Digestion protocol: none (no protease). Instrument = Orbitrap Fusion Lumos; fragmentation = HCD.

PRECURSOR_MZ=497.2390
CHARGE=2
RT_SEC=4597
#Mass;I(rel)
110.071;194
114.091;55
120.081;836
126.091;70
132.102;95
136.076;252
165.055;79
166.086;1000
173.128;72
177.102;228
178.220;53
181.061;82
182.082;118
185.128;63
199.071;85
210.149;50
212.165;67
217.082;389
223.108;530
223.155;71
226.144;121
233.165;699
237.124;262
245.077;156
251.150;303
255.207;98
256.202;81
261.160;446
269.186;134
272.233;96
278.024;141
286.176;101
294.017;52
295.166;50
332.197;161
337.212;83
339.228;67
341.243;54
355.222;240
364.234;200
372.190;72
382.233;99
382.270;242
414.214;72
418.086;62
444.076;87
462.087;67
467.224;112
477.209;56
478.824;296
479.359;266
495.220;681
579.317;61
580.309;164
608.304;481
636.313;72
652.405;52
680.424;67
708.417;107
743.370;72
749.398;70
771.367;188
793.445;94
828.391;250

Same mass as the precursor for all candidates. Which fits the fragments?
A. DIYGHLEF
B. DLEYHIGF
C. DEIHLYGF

Choose C, DEIHLYGF.

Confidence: 0.99
Interpreted peaks: imm(H) = 110.071, imm(F) = 120.081, imm(Y) = 136.076, y1 = 166.086, a2 = 217.082, y2 = 223.108, internal IH-CO = 223.155, b2 = 245.077, internal IH = 251.150, internal IHL = 364.234, internal HLY = 414.214, a4 = 467.224, b4-H2O = 477.209, b4 = 495.220, a5 = 580.309, b5 = 608.304, y5 = 636.313, a6 = 743.370, y6 = 749.398, b6 = 771.367, b7 = 828.391